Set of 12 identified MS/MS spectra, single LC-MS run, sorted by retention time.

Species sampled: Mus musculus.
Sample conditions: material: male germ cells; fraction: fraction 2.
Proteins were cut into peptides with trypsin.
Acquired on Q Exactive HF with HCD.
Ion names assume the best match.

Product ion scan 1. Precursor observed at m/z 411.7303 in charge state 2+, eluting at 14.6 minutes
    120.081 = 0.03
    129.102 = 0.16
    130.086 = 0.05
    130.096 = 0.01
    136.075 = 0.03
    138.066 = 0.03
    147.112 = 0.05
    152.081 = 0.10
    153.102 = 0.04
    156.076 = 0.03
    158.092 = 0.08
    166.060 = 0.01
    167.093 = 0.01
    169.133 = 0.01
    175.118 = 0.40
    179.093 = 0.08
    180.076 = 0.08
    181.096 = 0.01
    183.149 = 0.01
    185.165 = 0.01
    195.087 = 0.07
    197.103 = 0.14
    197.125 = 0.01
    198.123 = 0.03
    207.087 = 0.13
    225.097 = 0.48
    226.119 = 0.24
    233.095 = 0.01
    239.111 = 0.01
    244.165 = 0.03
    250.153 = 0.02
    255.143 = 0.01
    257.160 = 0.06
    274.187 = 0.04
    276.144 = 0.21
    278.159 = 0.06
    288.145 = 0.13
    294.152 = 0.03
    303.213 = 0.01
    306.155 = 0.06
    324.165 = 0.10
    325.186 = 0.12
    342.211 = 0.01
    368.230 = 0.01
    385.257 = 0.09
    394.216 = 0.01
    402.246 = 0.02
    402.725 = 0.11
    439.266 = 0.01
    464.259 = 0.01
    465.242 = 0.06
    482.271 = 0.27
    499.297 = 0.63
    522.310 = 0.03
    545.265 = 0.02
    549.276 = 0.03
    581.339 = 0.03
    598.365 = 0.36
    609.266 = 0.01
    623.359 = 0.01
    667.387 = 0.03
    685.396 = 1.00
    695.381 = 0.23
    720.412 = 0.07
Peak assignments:
- 175.118: y1 +R
- 274.187: y2 +V
- 402.246: y3 +Q
- 499.297: y4 +P
- 250.153: y4^2
- 598.365: y5 +V
- 685.396: y6 +S
- 225.097: b2 +HS
- 324.165: b3 +V
- 549.276: b5 +PQ
- 158.092: y1-17
- 257.160: y2-17
- 482.271: y4-17
- 581.339: y5-17
- 667.387: y6-18
- 207.087: b2-18
- 306.155: b3-18
- 197.103: a2
- 402.725: precursor-18^2
- 198.123: internal-PQ-28
- 226.119: internal-PQ
- 325.186: internal-VPQ
Top hit: HSVPQVR 99%
Theoretical neutral mass: 821.4508 Da; Precursor error: -5.8 ppm; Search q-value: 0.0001; Protein's organism: Mus musculus

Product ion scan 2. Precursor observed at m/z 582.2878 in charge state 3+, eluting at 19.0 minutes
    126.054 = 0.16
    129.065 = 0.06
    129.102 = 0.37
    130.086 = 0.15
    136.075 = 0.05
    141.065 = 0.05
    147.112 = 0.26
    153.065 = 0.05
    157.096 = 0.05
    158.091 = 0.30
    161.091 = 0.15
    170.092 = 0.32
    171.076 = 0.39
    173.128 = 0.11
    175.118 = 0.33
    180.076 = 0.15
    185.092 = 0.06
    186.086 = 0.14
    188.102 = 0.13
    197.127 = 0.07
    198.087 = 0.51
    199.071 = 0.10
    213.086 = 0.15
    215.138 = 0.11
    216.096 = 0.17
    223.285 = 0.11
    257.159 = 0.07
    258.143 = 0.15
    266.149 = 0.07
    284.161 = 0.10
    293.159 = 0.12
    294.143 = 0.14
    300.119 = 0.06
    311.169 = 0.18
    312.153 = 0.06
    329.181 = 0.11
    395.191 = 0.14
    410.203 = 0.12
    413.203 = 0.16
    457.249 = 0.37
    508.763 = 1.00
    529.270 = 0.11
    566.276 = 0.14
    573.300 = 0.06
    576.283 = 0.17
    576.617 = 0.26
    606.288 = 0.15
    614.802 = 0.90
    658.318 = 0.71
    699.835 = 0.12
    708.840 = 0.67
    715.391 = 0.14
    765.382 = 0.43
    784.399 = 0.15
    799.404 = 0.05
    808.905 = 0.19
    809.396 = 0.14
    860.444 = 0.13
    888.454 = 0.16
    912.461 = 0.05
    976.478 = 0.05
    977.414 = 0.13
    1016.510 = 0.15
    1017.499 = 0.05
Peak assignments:
- 175.118: y1 +R
- 457.249: y4 +PAN
- 1016.510: y9
- 508.763: y9^2
- 566.276: y10^2 +D
- 614.802: y11^2 +P
- 658.318: y12^2 +S
- 708.840: y13^2 +T
- 765.382: y14^2 +L
- 808.905: y15^2 +S
- 216.096: b2 +QS
- 329.181: b3 +L
- 158.091: y1-17
- 784.399: y7-17
- 912.461: y8-17
- 606.288: y11-17^2
- 699.835: y13-18^2
- 198.087: b2-18
- 199.071: b2-17
- 311.169: b3-18
- 312.153: b3-17
- 413.203: b4-17
- 188.102: a2
- 576.283: precursor-18^3
- 576.617: precursor-17^3
- 157.096: internal-SP-28
- 185.092: internal-SP
- 186.086: internal-AN
- 197.127: internal-LT-18
- 213.086: internal-PD
- 215.138: internal-LT
- 300.119: internal-SPD
Top hit: QSLTSPDSQSTRPANR 99%
Theoretical neutral mass: 1743.8500 Da; Precursor error: -4.8 ppm; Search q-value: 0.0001; Protein's organism: Mus musculus

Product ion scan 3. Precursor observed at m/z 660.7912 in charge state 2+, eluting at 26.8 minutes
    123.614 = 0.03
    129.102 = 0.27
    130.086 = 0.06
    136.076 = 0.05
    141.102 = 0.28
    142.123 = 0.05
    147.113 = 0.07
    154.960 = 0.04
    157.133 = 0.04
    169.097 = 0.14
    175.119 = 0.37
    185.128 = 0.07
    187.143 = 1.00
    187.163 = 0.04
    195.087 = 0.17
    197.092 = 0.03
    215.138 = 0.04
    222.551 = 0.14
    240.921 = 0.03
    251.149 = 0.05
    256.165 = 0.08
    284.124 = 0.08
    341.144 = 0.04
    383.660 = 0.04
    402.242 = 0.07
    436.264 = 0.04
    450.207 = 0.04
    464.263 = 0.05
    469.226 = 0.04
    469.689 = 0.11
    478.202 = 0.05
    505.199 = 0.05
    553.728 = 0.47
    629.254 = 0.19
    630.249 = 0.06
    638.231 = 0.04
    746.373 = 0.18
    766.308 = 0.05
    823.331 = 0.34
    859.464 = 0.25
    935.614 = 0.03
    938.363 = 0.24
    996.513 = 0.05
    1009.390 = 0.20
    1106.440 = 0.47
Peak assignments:
- 175.119: y1 +R
- 469.226: y3 +MY
- 629.254: y4 +C(+57.02)
- 766.308: y5 +H
- 383.660: y5^2
- 823.331: y6 +G
- 938.363: y7 +D
- 469.689: y7^2
- 1009.390: y8 +A
- 505.199: y8^2
- 1106.440: y9 +P
- 553.728: y9^2
- 215.138: b2 +TI
- 187.143: a2
- 141.102: internal-PA-28
- 169.097: internal-PA
- 195.087: internal-GH
- 284.124: internal-PAD
- 341.144: internal-PADG
- 478.202: internal-PADGH
- 638.231: internal-PADGHC(+57.02)
- 136.076: imm. Y
Top hit: TIPADGHC(+57.02)MYR 99%
Theoretical neutral mass: 1319.5751 Da; Precursor error: -5.5 ppm; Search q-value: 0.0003; Protein's organism: Mus musculus

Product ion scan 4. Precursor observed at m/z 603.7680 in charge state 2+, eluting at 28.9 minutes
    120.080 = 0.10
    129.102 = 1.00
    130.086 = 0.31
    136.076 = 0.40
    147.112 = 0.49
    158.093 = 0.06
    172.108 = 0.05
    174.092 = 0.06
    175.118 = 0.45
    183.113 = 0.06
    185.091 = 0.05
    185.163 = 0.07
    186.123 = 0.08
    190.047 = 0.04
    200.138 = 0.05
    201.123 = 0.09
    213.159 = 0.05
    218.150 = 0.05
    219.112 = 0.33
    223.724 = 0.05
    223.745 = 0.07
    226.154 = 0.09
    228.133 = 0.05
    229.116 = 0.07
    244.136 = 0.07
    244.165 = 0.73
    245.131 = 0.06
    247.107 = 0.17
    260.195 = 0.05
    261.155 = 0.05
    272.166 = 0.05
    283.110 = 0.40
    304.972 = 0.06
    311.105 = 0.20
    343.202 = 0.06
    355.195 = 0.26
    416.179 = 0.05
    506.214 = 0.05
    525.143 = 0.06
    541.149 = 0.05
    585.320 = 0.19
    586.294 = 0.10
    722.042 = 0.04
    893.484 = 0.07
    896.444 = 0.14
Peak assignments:
- 147.112: y1 +K
- 244.165: y2 +P
- 896.444: y8
- 311.105: b2 +M(+15.99)Y
- 129.102: y1-18
- 130.086: y1-17
- 226.154: y2-18
- 355.195: y3-18
- 247.107: b2-64
- 283.110: a2
- 201.123: internal-VE-28
- 229.116: internal-VE
- 136.076: imm. Y
Top hit: M(+15.99)YSSYSVEPK 90%
Theoretical neutral mass: 1205.5274 Da; Precursor error: -5.0 ppm; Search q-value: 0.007; Protein's organism: Mus musculus

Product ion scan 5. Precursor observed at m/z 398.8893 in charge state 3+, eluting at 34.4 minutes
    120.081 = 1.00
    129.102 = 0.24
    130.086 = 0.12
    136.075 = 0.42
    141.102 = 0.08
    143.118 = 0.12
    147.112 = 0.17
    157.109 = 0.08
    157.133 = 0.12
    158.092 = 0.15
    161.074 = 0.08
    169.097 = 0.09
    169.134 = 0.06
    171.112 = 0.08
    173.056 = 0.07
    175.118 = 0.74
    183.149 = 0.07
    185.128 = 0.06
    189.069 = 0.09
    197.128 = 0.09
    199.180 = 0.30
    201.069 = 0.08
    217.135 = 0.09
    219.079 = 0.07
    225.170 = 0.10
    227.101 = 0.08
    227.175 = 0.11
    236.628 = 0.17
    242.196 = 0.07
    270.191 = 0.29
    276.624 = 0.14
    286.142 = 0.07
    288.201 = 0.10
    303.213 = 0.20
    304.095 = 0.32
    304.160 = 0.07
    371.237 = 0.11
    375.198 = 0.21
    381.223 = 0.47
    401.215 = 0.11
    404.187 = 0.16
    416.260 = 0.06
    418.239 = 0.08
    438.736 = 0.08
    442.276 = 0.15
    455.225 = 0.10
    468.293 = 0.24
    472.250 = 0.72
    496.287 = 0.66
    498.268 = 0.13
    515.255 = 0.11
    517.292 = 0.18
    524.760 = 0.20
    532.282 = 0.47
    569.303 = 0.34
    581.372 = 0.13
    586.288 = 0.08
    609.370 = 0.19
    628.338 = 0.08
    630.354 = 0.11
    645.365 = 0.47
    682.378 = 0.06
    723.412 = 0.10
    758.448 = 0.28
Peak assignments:
- 175.118: y1 +R
- 304.160: y2 +E
- 375.198: y3 +A
- 472.250: y4 +P
- 236.628: y4^2
- 586.288: y5 +N
- 270.191: b2 +RL
- 496.287: b4 +PE
- 609.370: b5 +L
- 723.412: b6 +N
- 157.109: y1-18
- 158.092: y1-17
- 455.225: y4-17
- 242.196: a2
- 468.293: a4
- 581.372: a5
Top hit: RLPELNPAER 99%
Theoretical neutral mass: 1193.6517 Da; Precursor error: -4.7 ppm; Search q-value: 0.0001; Protein's organism: Mus musculus

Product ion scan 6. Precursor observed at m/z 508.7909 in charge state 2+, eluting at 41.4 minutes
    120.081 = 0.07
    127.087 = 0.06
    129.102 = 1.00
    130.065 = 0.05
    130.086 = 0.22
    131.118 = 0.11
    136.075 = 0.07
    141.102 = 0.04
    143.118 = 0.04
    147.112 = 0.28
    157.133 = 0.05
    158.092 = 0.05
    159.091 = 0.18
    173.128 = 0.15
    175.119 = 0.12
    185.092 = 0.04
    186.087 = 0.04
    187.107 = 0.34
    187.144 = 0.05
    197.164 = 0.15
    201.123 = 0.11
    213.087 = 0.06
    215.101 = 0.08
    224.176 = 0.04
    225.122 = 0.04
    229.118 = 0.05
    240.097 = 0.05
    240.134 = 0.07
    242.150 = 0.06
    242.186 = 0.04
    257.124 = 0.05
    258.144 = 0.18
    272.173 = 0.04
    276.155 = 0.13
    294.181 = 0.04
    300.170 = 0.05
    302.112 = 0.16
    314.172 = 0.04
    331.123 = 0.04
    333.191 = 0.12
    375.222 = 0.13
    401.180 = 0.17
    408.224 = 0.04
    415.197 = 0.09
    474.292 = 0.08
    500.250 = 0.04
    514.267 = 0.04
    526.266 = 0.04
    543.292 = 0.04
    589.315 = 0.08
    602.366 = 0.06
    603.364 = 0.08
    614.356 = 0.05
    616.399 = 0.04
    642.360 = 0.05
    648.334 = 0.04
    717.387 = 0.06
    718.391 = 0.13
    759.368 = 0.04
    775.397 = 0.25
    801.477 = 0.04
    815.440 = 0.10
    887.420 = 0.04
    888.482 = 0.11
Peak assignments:
- 147.112: y1 +K
- 276.155: y2 +E
- 375.222: y3 +V
- 474.292: y4 +V
- 589.315: y5 +D
- 775.397: y6 +W
- 888.482: y7 +I
- 242.186: b2 +KI
- 543.292: b4 +WD
- 642.360: b5 +V
- 129.102: y1-18
- 130.086: y1-17
- 258.144: y2-18
- 224.176: b2-18
- 526.266: b4-17
- 314.172: internal-DVV
- 401.180: internal-WDV
- 415.197: internal-IWD
- 500.250: internal-WDVV
- 514.267: internal-IWDV
- 159.091: imm. W
Top hit: KIWDVVEK 99%
Theoretical neutral mass: 1015.5702 Da; Precursor error: -2.9 ppm; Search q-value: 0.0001

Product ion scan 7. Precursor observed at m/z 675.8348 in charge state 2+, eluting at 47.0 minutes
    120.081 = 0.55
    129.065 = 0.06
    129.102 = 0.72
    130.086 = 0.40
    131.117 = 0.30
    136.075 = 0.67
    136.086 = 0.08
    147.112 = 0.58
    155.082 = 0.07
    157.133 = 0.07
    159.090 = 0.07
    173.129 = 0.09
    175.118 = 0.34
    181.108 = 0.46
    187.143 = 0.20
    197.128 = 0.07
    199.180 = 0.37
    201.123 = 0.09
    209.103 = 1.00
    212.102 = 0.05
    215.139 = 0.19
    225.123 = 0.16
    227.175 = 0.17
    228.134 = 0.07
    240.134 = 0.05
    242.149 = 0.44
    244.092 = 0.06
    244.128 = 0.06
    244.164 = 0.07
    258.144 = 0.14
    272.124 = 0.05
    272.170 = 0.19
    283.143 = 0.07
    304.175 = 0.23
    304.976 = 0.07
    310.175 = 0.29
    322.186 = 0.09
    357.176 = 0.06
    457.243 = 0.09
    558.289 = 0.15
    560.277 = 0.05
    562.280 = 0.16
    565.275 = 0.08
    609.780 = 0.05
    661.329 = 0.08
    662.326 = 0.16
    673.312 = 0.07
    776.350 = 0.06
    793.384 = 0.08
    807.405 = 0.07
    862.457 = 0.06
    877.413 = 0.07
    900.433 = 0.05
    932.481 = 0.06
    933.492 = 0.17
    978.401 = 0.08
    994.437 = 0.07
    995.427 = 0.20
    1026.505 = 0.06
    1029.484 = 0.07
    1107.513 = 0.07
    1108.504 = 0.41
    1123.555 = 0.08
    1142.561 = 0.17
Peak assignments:
- 147.112: y1 +K
- 310.175: y2 +Y
- 457.243: y3 +F
- 558.289: y4 +T
- 673.312: y5 +D
- 900.433: y7 +NI
- 1029.484: y8 +E
- 1142.561: y9 +I
- 209.103: b2 +HA
- 322.186: b3 +I
- 565.275: b5 +EN
- 283.143: b5^2
- 793.384: b7 +ID
- 129.102: y1-18
- 130.086: y1-17
- 304.175: b3-18
- 661.329: b6-17
- 776.350: b7-17
- 877.413: b8-17
- 181.108: a2
- 228.134: internal-NI
- 244.092: internal-EN
- 357.176: internal-IEN
- 120.081: imm. F
- 136.075: imm. Y
Top hit: HAIENIDTFYK 99%
Theoretical neutral mass: 1349.6616 Da; Precursor error: -4.8 ppm; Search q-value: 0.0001; Protein's organism: Mus musculus

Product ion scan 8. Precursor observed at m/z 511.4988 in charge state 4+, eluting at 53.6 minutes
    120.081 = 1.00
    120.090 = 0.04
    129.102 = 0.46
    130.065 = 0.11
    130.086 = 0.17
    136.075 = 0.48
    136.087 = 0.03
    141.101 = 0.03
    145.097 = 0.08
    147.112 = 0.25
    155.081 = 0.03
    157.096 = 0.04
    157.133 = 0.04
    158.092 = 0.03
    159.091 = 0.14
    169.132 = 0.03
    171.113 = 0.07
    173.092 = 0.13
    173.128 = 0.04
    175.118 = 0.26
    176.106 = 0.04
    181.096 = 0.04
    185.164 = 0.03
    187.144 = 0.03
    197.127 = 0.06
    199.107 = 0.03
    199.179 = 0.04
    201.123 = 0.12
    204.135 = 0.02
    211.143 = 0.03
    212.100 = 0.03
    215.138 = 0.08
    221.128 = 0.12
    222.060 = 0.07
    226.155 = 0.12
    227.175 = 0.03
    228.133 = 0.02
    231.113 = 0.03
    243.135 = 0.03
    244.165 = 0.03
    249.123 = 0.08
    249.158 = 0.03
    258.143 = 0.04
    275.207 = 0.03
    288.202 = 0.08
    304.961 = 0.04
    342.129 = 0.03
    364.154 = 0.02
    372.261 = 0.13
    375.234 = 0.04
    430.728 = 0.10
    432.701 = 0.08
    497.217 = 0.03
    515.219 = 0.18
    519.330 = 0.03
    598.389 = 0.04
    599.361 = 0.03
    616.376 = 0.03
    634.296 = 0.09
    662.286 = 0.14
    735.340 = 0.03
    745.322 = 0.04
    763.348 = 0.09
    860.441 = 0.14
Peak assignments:
- 147.112: y1 +K
- 275.207: y2 +K
- 372.261: y3 +P
- 519.330: y4 +F
- 860.441: y7 +PED
- 430.728: y7^2
- 515.219: b5
- 662.286: b6 +F
- 129.102: y1-18
- 130.086: y1-17
- 745.322: b7-18
- 634.296: a6
- 342.129: internal-PED
- 120.081: imm. F
Top hit: REDGGFTFTATPEDFPKK 90%
Theoretical neutral mass: 2041.9745 Da; Precursor error: -4.1 ppm; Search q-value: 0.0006; Protein's organism: Mus musculus

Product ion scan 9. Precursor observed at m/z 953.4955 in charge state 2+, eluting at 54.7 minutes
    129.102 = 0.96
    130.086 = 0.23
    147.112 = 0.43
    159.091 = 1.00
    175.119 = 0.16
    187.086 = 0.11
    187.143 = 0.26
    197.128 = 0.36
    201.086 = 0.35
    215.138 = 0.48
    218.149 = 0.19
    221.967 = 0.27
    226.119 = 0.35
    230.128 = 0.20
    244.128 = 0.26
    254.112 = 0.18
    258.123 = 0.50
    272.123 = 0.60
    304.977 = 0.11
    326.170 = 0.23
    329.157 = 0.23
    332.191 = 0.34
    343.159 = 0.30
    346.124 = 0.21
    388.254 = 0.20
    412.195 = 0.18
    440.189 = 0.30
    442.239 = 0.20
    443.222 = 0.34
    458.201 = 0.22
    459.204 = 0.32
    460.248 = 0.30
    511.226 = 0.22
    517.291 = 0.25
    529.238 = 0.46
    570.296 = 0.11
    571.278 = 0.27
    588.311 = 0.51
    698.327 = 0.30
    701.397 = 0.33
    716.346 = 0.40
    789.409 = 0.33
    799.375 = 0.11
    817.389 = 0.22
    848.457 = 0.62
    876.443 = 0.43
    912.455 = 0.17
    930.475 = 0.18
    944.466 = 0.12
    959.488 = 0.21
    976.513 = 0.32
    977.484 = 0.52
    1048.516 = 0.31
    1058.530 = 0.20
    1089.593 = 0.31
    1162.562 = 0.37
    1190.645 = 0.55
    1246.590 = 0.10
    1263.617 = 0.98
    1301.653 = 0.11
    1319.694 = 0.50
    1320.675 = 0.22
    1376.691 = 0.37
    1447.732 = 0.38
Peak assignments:
- 147.112: y1 +K
- 218.149: y2 +A
- 332.191: y3 +N
- 460.248: y4 +Q
- 588.311: y5 +Q
- 701.397: y6 +L
- 848.457: y7 +F
- 976.513: y8 +Q
- 1089.593: y9 +L
- 1190.645: y10 +T
- 1319.694: y11 +E
- 215.138: b2 +LT
- 459.204: b4 +ED
- 716.346: b6 +KE
- 817.389: b7 +T
- 930.475: b8 +L
- 1058.530: b9 +Q
- 129.102: y1-18
- 130.086: y1-17
- 442.239: y4-18
- 443.222: y4-17
- 571.278: y5-17
- 959.488: y8-17
- 197.128: b2-18
- 326.170: b3-18
- 698.327: b6-18
- 799.375: b7-18
- 912.455: b8-18
- 1301.653: b11-17
- 187.143: a2
- 244.128: internal-DK
- 346.124: internal-TED
Top hit: LTEDKETLQFLQQNAK 99%
Theoretical neutral mass: 1904.9844 Da; Precursor error: -4.1 ppm; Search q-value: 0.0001; Protein's organism: Mus musculus
Further peaks fit a co-eluting peptide: EAAWAITNATSGGSAEQIK/2 at m/z 952.97, with b2 201.086, b3 272.123, y3 388.254, b4 458.201, b5 529.238, y8 789.409, y9 876.443, y10 977.484, y11 1048.516, y12 1162.562, y13 1263.617, y14 1376.691, y15 1447.732

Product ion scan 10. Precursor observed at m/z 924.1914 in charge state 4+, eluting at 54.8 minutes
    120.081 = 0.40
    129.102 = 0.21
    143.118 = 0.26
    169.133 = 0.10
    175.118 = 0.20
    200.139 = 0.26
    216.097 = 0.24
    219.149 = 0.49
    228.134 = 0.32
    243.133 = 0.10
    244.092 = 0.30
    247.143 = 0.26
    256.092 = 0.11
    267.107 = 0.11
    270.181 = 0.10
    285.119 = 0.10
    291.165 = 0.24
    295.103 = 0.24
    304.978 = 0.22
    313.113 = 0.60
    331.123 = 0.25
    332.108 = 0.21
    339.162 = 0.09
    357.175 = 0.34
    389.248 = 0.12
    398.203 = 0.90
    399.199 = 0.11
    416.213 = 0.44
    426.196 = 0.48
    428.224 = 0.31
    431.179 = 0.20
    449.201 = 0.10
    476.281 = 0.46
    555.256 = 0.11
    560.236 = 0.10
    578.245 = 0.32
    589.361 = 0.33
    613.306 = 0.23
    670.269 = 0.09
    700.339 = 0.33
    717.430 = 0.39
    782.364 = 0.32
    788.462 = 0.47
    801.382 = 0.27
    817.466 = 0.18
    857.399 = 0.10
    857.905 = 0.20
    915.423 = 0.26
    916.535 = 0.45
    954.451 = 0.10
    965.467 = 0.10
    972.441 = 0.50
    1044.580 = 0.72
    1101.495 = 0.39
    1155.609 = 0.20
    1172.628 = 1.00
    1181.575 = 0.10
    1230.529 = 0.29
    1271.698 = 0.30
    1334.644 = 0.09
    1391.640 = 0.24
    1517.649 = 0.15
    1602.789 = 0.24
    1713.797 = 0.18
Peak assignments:
- 291.165: y3 +SGK
- 428.224: y4 +H
- 613.306: y6 +GQ
- 700.339: y7 +S
- 801.382: y8 +T
- 915.423: y9 +N
- 972.441: y10 +G
- 1101.495: y11 +E
- 1230.529: y12 +E
- 1713.797: y17
- 857.399: y17^2
- 965.467: y28^3
- 331.123: b4
- 129.102: y1-18
- 954.451: y10-18
- 256.092: b3-18
- 313.113: b4-18
- 426.196: b5-18
- 670.269: b7-17
- 782.364: b8-18
- 357.175: internal-IEN
- 416.213: internal-LNTS
- 857.905: y17^2 M+1
Top hit: EGSGIENLLNTSGSEHVQKPVSSLEEGNTSGQHSGK 90%
Theoretical neutral mass: 3692.7514 Da; Precursor error: -4.0 ppm; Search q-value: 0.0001; Protein's organism: Mus musculus
Further peaks fit a co-eluting peptide: VFSDEVQQQAQLSTIR/2 at m/z 924.97, with y1 175.118, b2 247.143, y3 389.248, b4 449.201, y4 476.281, b5 578.245, y5 589.361, y7 788.462, y9 1044.580, y10 1172.628, y11 1271.698

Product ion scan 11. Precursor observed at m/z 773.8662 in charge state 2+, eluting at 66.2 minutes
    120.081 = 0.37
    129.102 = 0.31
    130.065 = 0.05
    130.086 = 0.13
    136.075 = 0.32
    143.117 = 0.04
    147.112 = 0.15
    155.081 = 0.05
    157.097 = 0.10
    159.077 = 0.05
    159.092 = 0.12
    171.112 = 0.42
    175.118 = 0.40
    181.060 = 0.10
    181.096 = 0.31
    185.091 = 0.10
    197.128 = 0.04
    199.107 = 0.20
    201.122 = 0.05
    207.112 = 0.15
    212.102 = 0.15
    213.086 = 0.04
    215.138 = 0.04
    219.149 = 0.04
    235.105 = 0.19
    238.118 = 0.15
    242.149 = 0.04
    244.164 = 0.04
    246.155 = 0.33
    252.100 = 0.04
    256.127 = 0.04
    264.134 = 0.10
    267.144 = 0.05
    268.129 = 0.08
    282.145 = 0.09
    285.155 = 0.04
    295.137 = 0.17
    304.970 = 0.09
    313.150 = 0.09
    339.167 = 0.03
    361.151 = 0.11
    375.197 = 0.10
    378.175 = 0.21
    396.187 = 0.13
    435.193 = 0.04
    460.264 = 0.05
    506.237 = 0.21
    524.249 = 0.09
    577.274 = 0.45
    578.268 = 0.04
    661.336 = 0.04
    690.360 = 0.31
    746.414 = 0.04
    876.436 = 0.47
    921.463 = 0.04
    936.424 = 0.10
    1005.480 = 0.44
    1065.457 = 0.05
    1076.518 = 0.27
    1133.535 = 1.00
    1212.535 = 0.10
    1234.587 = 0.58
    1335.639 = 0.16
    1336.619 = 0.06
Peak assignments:
- 175.118: y1 +R
- 246.155: y2 +A
- 375.197: y3 +E
- 506.237: y4 +M
- 577.274: y5 +A
- 690.360: y6 +L
- 876.436: y7 +W
- 1005.480: y8 +E
- 1076.518: y9 +A
- 1133.535: y10 +G
- 1234.587: y11 +T
- 1335.639: y12 +T
- 212.102: b3 +GGP
- 313.150: b4 +T
- 295.137: b4-18
- 396.187: b5-18
- 524.249: b7-18
- 285.155: a4
- 155.081: internal-GP
- 159.077: internal-TG
- 171.112: internal-PT-28
- 181.096: internal-PT-18
- 199.107: internal-PT
- 238.118: internal-GPT-18
- 256.127: internal-GPT
- 159.092: imm. W
Top hit: GGPTTGAEWLAMEAR 99%
Theoretical neutral mass: 1545.7246 Da; Precursor error: -4.3 ppm; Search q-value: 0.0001; Protein's organism: Mus musculus

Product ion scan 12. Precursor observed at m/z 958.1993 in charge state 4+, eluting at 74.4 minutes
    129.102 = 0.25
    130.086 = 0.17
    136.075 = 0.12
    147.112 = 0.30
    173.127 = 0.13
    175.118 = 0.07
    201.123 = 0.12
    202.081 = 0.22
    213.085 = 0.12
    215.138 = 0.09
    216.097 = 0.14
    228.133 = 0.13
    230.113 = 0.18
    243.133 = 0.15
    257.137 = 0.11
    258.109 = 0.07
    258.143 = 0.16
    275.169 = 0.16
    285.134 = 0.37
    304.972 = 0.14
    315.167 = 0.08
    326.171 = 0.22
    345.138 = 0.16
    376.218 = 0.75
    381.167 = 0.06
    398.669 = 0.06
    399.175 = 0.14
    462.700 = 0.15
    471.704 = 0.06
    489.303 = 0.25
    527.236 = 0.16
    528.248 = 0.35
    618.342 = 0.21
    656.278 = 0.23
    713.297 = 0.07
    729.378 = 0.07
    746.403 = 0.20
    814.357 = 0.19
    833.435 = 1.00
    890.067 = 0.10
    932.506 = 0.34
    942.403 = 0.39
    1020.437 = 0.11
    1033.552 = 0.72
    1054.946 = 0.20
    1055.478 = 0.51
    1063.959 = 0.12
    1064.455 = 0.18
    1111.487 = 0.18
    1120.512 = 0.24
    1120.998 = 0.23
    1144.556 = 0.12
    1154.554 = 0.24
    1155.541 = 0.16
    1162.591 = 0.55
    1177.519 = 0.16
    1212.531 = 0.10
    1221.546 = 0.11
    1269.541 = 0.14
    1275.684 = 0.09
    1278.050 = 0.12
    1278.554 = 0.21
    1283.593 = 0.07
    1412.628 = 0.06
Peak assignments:
- 147.112: y1 +K
- 275.169: y2 +Q
- 376.218: y3 +T
- 489.303: y4 +I
- 618.342: y5 +E
- 746.403: y6 +Q
- 833.435: y7 +S
- 932.506: y8 +V
- 1033.552: y9 +T
- 1162.591: y10 +E
- 1275.684: y11 +L
- 1144.556: y31^3
- 285.134: b2 +HF
- 399.175: b3 +N
- 527.236: b4 +Q
- 656.278: b5 +E
- 713.297: b6 +G
- 814.357: b7 +T
- 942.403: b8 +Q
- 471.704: b8^2
- 1055.478: b9 +L
- 528.248: b9^2
- 1154.554: b10 +V
- 1283.593: b11 +E
- 1412.628: b12 +E
- 1020.437: b18^2
- 1063.959: b19^2 +S
- 1120.512: b20^2 +L
- 1177.519: b21^2 +N
- 1278.050: b23^2 +SN
- 890.067: b24^3 +L
- 129.102: y1-18
- 130.086: y1-17
- 258.143: y2-17
- 729.378: y6-17
- 381.167: b3-18
- 398.669: b7-18^2
- 462.700: b8-18^2
- 1054.946: b19-18^2
- 1111.487: b20-18^2
- 1212.531: b22-17^2
- 1269.541: b23-17^2
- 257.137: a2
- 173.127: internal-SL-28
- 201.123: internal-SL
- 202.081: internal-NS
- 215.138: internal-IT
- 216.097: internal-SQ
- 228.133: internal-LN
- 230.113: internal-TQ
- 243.133: internal-LE
- 258.109: internal-QE
- 315.167: internal-SLN
- 345.138: internal-SQE
- 1064.455: b19^2 M+1
- 1278.554: b23^2 M+1
Top hit: HFNQEGTQLVEESVGHC(+57.02)SSLNSNLETVSQEITQK 99%
Theoretical neutral mass: 3828.7861 Da; Precursor error: -4.7 ppm; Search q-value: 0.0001; Protein's organism: Mus musculus